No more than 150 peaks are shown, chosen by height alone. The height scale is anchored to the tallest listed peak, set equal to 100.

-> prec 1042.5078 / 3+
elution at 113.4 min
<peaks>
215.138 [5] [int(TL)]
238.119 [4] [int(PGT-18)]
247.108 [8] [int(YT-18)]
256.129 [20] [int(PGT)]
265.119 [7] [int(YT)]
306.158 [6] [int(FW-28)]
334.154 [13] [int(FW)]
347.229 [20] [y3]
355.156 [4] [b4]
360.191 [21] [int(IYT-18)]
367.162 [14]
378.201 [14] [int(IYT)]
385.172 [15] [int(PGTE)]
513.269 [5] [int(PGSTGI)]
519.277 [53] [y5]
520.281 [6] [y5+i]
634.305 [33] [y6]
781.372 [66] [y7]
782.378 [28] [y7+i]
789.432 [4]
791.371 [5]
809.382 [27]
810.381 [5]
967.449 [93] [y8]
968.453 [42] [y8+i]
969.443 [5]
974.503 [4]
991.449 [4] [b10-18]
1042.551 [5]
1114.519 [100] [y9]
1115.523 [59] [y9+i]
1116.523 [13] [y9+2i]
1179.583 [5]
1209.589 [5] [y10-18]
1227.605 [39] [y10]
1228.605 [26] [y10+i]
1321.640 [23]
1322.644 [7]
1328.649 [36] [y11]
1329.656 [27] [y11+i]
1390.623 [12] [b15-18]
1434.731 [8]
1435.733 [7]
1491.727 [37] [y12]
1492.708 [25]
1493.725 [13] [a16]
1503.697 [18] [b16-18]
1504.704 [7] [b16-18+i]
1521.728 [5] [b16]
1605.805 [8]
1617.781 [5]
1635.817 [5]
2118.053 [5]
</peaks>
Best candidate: EAPGTESLSHPGSTGIIYTLFWFDGDTVK 90%
Formula: C143H209N33O46; Error: -0.4 ppm; Bond coverage: 11 of 28; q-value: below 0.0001; Stretches of unproven order: E1-G4, T5-I16, G25-D26, T27-K29

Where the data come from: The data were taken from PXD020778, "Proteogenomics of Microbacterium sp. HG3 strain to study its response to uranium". Sample from Microbacterium sp. Sample conditions: strain: HG3. The enzyme used for digestion was trypsin. Instrument of acquisition: Q Exactive HF.